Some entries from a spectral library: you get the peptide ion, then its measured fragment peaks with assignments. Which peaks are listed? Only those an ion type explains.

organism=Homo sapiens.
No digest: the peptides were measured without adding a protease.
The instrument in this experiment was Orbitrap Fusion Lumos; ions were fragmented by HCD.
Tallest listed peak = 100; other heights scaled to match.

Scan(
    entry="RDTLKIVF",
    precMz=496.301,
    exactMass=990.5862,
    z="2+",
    mz=np.array([614.362, 727.447, 355.221, 413.761, 364.227, 265.155, 699.452, 486.267, 166.086, 185.165, 709.436, 213.160, 826.515, 120.081, 307.685, 597.336, 458.272, 798.521, 272.135, 373.184, 341.255]),
    y=np.array([100, 51, 50, 43, 41, 32, 27, 27, 16, 15, 13, 10, 6, 6, 5, 5, 4, 3, 2, 2, 2]),
    label=["b5", "b6", "b6-H2O²⁺", "b7²⁺", "b6²⁺", "y2", "a6", "b4", "y1", "internal IV-CO", "b6-H2O", "internal IV", "b7", "imm F", "b5²⁺", "b5-NH3", "a4", "a7", "b2", "b3", "internal KIV"]
)
Conf.: secure

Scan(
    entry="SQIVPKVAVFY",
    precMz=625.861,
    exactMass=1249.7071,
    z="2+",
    mz=np.array([216.098, 495.329, 120.081, 329.182, 642.397, 823.470, 329.150, 136.076, 182.081, 396.259, 1035.618, 428.250, 325.222]),
    y=np.array([100, 91, 86, 67, 64, 54, 37, 37, 34, 15, 12, 10, 10]),
    label=["b2", "internal PKVAV", "imm F", "b3", "internal PKVAVF", "y7", "y2", "imm Y", "y1", "internal PKVA", "y9", "b4", "internal VPK"]
)
Conf.: secure

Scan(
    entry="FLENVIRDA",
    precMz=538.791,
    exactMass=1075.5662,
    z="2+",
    mz=np.array([816.421, 233.165, 687.379, 120.081, 474.267, 261.160, 929.506, 361.183, 573.335, 798.411, 799.400, 243.134, 215.139, 390.202, 603.315, 504.245, 244.093, 670.352, 343.160]),
    y=np.array([100, 58, 39, 35, 25, 19, 16, 12, 11, 9, 6, 4, 3, 3, 2, 2, 2, 2, 2]),
    label=["y7", "a2", "y6", "imm F", "y4", "b2", "y8", "y3", "y5", "y7-H2O", "y7-NH3", "internal LE", "internal LE-CO", "b3", "b5", "b4", "internal EN", "y6-NH3", "internal ENV"]
)
Conf.: secure

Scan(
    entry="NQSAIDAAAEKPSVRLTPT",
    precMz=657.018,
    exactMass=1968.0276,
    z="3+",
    mz=np.array([870.505, 863.971, 784.937, 243.109, 728.395, 820.456, 226.082, 670.880, 1198.683, 217.119, 1127.646, 998.604, 143.082, 159.076, 1269.717]),
    y=np.array([100, 78, 35, 35, 34, 31, 30, 25, 19, 19, 18, 18, 10, 9, 9]),
    label=["y8", "y17²⁺", "y15²⁺", "b2", "y14²⁺", "y16²⁺", "b2-NH3", "y13²⁺", "y11", "y2", "y10", "y9", "internal AA", "internal SA", "y12"]
)
Conf.: secure

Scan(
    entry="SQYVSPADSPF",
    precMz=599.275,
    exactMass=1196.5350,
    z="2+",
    mz=np.array([263.139, 216.098, 379.161, 120.081, 371.156, 136.076, 633.287, 350.170, 166.086, 284.125, 720.321, 169.097, 478.230, 187.108, 615.280, 185.092]),
    y=np.array([100, 46, 30, 28, 28, 28, 21, 19, 16, 11, 9, 9, 8, 7, 7, 7]),
    label=["y2", "b2", "b3", "imm F", "internal SPAD", "imm Y", "y6", "y3", "y1", "internal PAD", "y7", "internal PA", "b4", "internal VS", "y6-H2O", "internal SP"]
)
Conf.: secure